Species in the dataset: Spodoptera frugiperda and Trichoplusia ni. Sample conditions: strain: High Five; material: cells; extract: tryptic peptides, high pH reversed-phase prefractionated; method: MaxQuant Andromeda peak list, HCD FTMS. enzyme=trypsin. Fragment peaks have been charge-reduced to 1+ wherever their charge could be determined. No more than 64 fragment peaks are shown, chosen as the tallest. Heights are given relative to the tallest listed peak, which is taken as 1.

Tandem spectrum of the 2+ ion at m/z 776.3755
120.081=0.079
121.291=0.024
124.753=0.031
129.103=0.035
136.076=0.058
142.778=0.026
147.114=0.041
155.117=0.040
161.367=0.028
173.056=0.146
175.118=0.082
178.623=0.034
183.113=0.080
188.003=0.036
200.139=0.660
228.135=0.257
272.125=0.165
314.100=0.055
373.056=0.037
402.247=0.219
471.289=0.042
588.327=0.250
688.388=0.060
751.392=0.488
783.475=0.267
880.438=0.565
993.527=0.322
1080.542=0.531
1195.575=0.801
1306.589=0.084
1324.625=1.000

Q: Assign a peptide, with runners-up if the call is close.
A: NLEDSLEYWGGIR
Probability correct: 0.99
Alternative assignments: none found

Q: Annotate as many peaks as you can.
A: 175.118 y1, 402.247 y4, 588.327 y5, 751.392 y6, 880.438 y7, 993.527 y8, 1080.542 y9, 1195.575 y10, 1324.625 y11, 228.135 b2, 1306.589 y11-H2O, 200.139 a2, 136.076 immonium Y

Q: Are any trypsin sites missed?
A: It has none.

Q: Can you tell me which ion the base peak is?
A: That's y11 at m/z 1324.625, in other words the last 11 residues (EDSLEYWGGIR), charge 1+.

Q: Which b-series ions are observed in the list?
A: b2.

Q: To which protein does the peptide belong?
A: Protein bark beetle isoform X1 (LOC113497470, A0A7E5VX16, Trichoplusia ni), residues 1976 to 1988.